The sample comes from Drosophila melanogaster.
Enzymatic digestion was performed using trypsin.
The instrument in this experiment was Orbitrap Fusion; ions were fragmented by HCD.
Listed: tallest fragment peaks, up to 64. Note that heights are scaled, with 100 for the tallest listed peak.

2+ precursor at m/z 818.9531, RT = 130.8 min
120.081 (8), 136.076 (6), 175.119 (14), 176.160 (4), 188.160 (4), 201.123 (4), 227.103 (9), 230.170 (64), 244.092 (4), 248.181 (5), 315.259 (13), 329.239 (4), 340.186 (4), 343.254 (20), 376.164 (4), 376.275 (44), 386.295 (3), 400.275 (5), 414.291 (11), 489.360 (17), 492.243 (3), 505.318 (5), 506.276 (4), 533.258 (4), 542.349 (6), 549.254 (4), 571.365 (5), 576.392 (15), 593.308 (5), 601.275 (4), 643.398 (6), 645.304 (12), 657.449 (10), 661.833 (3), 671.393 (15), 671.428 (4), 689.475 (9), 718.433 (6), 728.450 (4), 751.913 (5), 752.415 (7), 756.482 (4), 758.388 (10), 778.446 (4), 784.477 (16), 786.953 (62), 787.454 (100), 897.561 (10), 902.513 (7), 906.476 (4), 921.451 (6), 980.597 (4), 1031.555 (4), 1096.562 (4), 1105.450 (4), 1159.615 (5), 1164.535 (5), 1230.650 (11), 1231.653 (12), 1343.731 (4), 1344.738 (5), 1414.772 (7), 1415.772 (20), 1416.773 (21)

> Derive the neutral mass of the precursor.
1635.892 Da, the result of (m/z minus 1.00728) times 2.

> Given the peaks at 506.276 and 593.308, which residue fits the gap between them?
Observed 87.032, residue mass 87.032, matched to serine (S).

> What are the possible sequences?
{"[TMT6plex]-LAQELLM[Oxidation]SLSMR": "99%"}

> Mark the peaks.
175.119  y1
230.170  whole tag
315.259  a1
343.254  b1
376.164  y3-17
386.295  a2
414.291  b2
506.276  y4
542.349  b3
593.308  y5
643.398  a4
671.393  b4
756.482  a5
784.477  b5
786.953  parent-64^2
787.454  parent-64^2 isotope
897.561  b6
902.513  y8-64
980.597  b7-64
1031.555  y9-64
1159.615  y10-64
1230.650  y11-64
1231.653  y11-64 isotope